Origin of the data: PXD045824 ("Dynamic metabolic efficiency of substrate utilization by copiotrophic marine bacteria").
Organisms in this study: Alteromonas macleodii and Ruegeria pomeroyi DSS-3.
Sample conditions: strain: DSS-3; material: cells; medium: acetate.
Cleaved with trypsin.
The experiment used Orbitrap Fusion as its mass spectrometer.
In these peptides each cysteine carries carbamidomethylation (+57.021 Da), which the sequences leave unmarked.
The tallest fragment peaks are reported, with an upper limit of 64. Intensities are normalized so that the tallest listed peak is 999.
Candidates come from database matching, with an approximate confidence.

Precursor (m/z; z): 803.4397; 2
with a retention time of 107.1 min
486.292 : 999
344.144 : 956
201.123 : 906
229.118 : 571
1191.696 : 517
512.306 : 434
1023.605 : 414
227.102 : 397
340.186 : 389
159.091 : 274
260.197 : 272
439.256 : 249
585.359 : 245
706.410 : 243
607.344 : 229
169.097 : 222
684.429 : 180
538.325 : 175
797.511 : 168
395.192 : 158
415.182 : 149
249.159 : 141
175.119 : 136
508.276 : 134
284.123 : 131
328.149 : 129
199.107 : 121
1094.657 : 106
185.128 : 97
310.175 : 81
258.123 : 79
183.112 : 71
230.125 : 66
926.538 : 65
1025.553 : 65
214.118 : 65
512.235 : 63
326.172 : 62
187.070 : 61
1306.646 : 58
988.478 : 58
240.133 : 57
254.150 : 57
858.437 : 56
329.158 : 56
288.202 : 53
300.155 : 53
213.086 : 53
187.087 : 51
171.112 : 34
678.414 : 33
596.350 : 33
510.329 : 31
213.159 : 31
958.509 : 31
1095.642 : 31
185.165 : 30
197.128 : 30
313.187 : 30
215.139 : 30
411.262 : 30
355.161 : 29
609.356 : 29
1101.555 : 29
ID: DLDAPAPEIVVPELK
Estimated probability: 99%
Mods: none
Intensity explained: 78%
Backbone bonds with an ion: 10 of 14
Precursor neutral mass: 1604.865 Da
Explained peaks:
y4: 486.292
b3: 344.144
a2: 201.123
b2: 229.118
y11: 1191.696
y9++: 512.306
y9: 1023.605
internal-PE: 227.102
internal-PEI: 340.186
y2: 260.197
internal-PEIV: 439.256
y5: 585.359
internal-PAPEIV: 607.344
internal-AP: 169.097
y6: 684.429
internal-PEIVV: 538.325
y7: 797.511
internal-PAPE: 395.192
b4: 415.182
internal-PAPEI: 508.276
internal-DAP: 284.123
internal-PE-CO: 199.107
b5: 512.235
internal-VPE: 326.172
internal-DA: 187.070
internal-APA: 240.133
internal-LDA: 300.155
y11++: 596.350
internal-IV: 213.159
internal-IV-CO: 185.165
internal-VP: 197.128
internal-DAPA: 355.161